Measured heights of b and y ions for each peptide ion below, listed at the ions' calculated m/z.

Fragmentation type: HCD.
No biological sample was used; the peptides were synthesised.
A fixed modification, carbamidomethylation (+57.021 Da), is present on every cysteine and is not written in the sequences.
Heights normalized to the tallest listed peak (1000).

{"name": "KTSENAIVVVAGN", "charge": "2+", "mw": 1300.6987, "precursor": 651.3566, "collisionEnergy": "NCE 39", "peaks": [[133.06, 1000, "y1"], [190.08, 542, "y2"], [261.12, 277, "y3"], [316.16, 54, "b6²⁺"], [360.19, 64, "y4"], [372.70, 101, "b7²⁺"], [422.23, 59, "b8²⁺"], [446.22, 48, "b4"], [560.27, 54, "b5"], [631.30, 364, "b6"], [744.39, 549, "b7"], [843.46, 874, "b8"], [942.53, 437, "b9"], [1041.59, 48, "b10"]]}

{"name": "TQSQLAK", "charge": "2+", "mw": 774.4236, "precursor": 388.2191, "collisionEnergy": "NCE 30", "peaks": [[147.11, 445, "y1"], [218.15, 326, "y2"], [230.11, 286, "b2"], [317.15, 15, "b3"], [331.23, 233, "y3"], [337.70, 12, "y6²⁺"], [459.29, 57, "y4"], [546.32, 1000, "y5"], [674.38, 134, "y6"]]}

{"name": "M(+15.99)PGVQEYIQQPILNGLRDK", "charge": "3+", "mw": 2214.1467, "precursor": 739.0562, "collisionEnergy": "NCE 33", "peaks": [[147.11, 114, "y1"], [245.10, 105, "b2"], [401.19, 53, "b4"], [513.31, 207, "y9²⁺"], [529.24, 33, "b5"], [588.35, 117, "y5"], [658.29, 180, "b6"], [702.39, 233, "y6"], [815.47, 390, "y7"], [821.35, 356, "b7"], [928.56, 44, "y8"], [934.43, 223, "b8"], [1025.61, 1000, "y9"], [1153.67, 142, "y10"], [1281.73, 37, "y11"]]}

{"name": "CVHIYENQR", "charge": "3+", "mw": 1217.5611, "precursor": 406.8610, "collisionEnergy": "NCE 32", "peaks": [[175.12, 521, "y1"], [303.18, 209, "y2"], [397.17, 1000, "b3"], [417.22, 492, "y3"], [480.24, 43, "y7²⁺"], [510.25, 215, "b4"], [546.26, 433, "y4"], [673.31, 84, "b5"], [709.33, 347, "y5"], [802.36, 36, "b6"], [822.41, 120, "y6"]]}

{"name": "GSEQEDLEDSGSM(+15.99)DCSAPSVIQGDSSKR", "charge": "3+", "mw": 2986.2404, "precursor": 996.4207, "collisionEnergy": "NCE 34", "peaks": [[145.06, 51, "b2"], [175.12, 222, "y1"], [274.10, 77, "b3"], [402.16, 52, "b4"], [445.74, 64, "y8²⁺"], [477.28, 354, "y4"], [531.20, 52, "b5"], [587.31, 256, "y11²⁺"], [592.30, 75, "y5"], [646.23, 45, "b6"], [649.33, 365, "y6"], [746.36, 48, "y14²⁺"], [777.38, 423, "y7"], [890.47, 417, "y8"], [989.54, 61, "y9"], [992.94, 83, "y19²⁺"], [1050.45, 67, "y20²⁺"], [1076.57, 119, "y10"], [1114.97, 63, "y21²⁺"], [1173.62, 1000, "y11"], [1244.66, 130, "y12"], [1331.69, 160, "y13"], [1491.72, 125, "y14"]]}

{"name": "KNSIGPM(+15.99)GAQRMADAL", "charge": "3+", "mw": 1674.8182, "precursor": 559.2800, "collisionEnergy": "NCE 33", "peaks": [[132.10, 1000, "y1"], [203.14, 226, "y2"], [299.17, 74, "b6²⁺"], [318.17, 14, "y3"], [330.18, 74, "b3"], [372.69, 58, "b7²⁺"], [401.20, 78, "b8²⁺"], [443.26, 73, "b4"], [500.28, 396, "b5"], [578.80, 40, "b11²⁺"], [588.78, 18, "y11²⁺"], [644.32, 44, "b12²⁺"], [676.34, 47, "y6"], [679.84, 35, "b13²⁺"], [737.35, 369, "b14²⁺"], [772.87, 58, "b15²⁺"], [801.39, 60, "b8"], [804.40, 132, "y7"], [875.44, 118, "y8"], [932.46, 137, "y9"]]}

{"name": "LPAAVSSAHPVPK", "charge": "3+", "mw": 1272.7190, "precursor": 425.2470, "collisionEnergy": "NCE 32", "peaks": [[147.11, 988, "y1"], [211.14, 133, "b2"], [244.17, 1000, "y2"], [411.73, 170, "y8²⁺"], [440.29, 454, "y4"], [461.26, 167, "y9²⁺"], [496.78, 112, "y10²⁺"], [532.30, 126, "y11²⁺"], [735.41, 292, "y7"], [822.45, 548, "y8"], [921.52, 155, "y9"]]}

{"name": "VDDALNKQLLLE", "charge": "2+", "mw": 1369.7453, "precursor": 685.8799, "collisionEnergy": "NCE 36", "peaks": [[148.06, 722, "y1"], [215.10, 397, "b2"], [261.14, 1000, "y2"], [330.13, 676, "b3"], [374.23, 21, "y3"], [378.70, 16, "b7²⁺"], [401.17, 308, "b4"], [442.73, 95, "b8²⁺"], [499.27, 35, "b9²⁺"], [514.25, 158, "b5"], [615.37, 12, "y5"], [628.29, 143, "b6"], [743.47, 47, "y6"], [756.39, 197, "b7"], [857.51, 60, "y7"], [884.45, 540, "b8"], [997.53, 395, "b9"], [1041.63, 5, "y9"], [1110.62, 100, "b10"], [1156.66, 8, "y10"]]}